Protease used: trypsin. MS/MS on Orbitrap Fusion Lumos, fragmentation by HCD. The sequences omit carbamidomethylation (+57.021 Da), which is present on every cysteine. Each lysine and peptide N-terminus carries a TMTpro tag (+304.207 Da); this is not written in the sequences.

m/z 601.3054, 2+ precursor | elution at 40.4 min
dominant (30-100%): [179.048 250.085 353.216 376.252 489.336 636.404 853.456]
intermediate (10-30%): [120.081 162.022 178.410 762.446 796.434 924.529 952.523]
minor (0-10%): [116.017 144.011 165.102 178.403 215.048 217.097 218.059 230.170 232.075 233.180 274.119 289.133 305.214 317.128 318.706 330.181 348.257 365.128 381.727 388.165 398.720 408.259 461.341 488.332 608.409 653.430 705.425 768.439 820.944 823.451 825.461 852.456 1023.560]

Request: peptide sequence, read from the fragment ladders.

The precursor sits at m/z 601.3054 with charge 2+, so the neutral mass is 1200.596 Da.

b ladder from the N-terminus, baseline proton = 1.007:
b1 376.252: +375.245 = A with the terminal +304.21
b2 489.336: +113.084 = L/I
b3 636.404: +147.068 = F
b4 796.434: +160.030 = C(+57.02)
b5 853.456: +57.022 = G
b6 952.523: +99.067 = V
b7 1023.560: +71.037 = A
(MH+ - H2O) less the final b ion: 160.03 = C(+57.02)

Spectrum assigned to ALFCGVAC (calc. 1200.596 Da). The ladders do not distinguish L from I.

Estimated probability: 99%
What each peak is: b5 at 853.456, y1 at 179.048, b2 at 489.336, y2 at 250.085, b3 at 636.404, b1 at 376.252, b4 at 796.434, b6 at 952.523, a6 at 924.529, immonium F at 120.081, a4 at 768.439, a3 at 608.409, b7 at 1023.560, a1 at 348.257, internal-CGV at 317.128, a2 at 461.341, a5 at 825.461, internal-CG at 218.059, cleaved tag at 305.214, y2-H2O at 232.075, internal-FCG at 365.128, y4-H2O at 388.165